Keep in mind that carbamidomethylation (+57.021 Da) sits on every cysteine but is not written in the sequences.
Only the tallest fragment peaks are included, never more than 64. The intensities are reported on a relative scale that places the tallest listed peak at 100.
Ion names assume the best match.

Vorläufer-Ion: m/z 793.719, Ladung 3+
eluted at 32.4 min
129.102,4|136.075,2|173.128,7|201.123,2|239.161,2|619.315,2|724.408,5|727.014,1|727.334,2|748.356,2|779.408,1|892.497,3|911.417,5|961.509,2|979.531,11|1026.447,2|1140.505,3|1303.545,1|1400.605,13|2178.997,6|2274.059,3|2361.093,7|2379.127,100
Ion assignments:
precursor: 2379.127
y12: 1400.605
b10: 979.531
a2: 173.128
y20: 2178.997
y8: 911.417
b7: 724.408
b21: 2274.059
b9: 892.497
y9: 1026.447
immonium Y: 136.075
y7: 748.356
y6: 619.315
b2: 201.123
b10-H2O: 961.509
y11: 1303.545
Candidate sequences:
* SIPRAQAPASPYNDYEGRKGDS [99%]
Mods: none
Chemical formula: C101H155N31O36
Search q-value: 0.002
Source protein: Retinoic acid-induced protein 3 (Gprc5a, Q8BHL4)

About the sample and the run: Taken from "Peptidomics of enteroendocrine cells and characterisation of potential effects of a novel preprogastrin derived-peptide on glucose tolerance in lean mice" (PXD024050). Source species: Mus musculus. Was there a digestion step? No, the peptides were measured without protease treatment. Instrument used: Q Exactive.